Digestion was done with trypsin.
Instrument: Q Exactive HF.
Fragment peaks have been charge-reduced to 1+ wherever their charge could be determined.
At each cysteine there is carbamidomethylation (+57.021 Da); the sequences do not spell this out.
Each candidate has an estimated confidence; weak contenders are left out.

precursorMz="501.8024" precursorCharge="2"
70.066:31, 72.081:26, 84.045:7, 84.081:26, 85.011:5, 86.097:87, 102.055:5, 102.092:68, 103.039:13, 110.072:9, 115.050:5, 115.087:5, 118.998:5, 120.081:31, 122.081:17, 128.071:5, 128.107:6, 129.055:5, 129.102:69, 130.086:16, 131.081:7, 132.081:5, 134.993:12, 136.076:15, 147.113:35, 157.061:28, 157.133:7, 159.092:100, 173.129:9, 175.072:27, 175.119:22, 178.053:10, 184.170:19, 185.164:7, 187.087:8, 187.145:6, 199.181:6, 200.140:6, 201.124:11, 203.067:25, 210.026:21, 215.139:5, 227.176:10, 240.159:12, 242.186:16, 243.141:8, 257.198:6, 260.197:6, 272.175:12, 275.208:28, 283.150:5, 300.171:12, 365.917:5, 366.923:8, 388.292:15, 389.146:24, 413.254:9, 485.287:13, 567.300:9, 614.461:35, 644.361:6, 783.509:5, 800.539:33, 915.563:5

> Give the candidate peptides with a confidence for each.
1) SDWLLLKK (prob. 0.99)

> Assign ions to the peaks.
84.081	Imm-K-NH3
86.097	Imm-L/I
129.102	y1-H2O
130.086	y1-NH3
147.113	y1
159.092	Imm-W
175.072	a2
203.067	b2
257.198	y2-H2O
275.208	y2
388.292	y3
389.146	b3
413.254	internal-WLL
614.461	y5
783.509	y6-NH3
800.539	y6
915.563	y7

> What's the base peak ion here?
m/z 159.092 is Imm-W: the immonium ion of tryptophan.

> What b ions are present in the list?
b2 and b3.

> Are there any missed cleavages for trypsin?
1 altogether: after K7.

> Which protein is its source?
Eukaryotic translation initiation factor 5B (FUN12, P39730, Saccharomyces cerevisiae), residues 987 to 994.